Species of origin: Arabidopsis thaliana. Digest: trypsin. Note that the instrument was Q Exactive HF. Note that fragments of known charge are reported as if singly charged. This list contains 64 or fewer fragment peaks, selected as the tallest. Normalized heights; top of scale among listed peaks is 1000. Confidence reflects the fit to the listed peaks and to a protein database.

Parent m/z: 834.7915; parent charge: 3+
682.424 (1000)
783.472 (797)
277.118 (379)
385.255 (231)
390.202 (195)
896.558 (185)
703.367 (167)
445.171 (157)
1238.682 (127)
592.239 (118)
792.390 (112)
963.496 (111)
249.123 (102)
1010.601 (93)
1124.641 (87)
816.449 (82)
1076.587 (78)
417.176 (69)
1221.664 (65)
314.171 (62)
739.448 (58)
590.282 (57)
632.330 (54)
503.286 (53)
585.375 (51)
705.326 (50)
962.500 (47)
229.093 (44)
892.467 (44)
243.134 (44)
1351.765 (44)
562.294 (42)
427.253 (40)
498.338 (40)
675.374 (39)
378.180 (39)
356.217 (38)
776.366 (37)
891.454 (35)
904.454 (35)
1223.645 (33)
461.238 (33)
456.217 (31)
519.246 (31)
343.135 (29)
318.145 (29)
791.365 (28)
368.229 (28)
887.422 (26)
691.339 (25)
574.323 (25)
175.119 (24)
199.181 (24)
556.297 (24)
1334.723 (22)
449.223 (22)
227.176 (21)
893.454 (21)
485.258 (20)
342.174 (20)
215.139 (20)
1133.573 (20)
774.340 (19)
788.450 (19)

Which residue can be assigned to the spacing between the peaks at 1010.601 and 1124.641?
The interval measures 114.040 and matches asparagine (N), residue mass 114.043.

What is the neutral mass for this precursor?
2501.353 Da, calculated as (m/z − 1.00728) × 3.

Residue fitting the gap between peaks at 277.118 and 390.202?
A difference of 113.084 is observed; it matches leucine or isoleucine (L/I), residue mass 113.084.

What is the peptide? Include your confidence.
FEILEAITSFLNNNITPSLPLR, probability 99%

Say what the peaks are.
175.119 -> y1+ | 199.181 -> internal IL-CO | 215.139 -> internal IT | 227.176 -> internal IL | 229.093 -> internal NN | 243.134 -> internal EI | 249.123 -> a2+ | 277.118 -> b2+ | 314.171 -> internal LEA | 342.174 -> internal LNN | 343.135 -> internal NNN | 356.217 -> internal EIL | 368.229 -> y3-NH3+ | 385.255 -> y3+ | 390.202 -> b3+ | 427.253 -> internal ILEA | 456.217 -> internal LNNN | 485.258 -> internal EILE | 498.338 -> y4+ | 503.286 -> b4+ | 585.375 -> y5+ | 632.330 -> b5+ | 675.374 -> a6+ | 682.424 -> y6+ | 703.367 -> b6+ | 783.472 -> y7+ | 788.450 -> a7+ | 816.449 -> b7+ | 896.558 -> y8+ | 1010.601 -> y9+ | 1124.641 -> y10+ | 1221.664 -> y11-NH3+ | 1238.682 -> y11+ | 1351.765 -> y12+

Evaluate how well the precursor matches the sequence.
The deviation from the calculated m/z of 834.7916 is -0.1 ppm.

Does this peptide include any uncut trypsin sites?
No, none.

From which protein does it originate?
Phenylalanine ammonia-lyase 1 (PAL1, P35510), residues 185 to 206.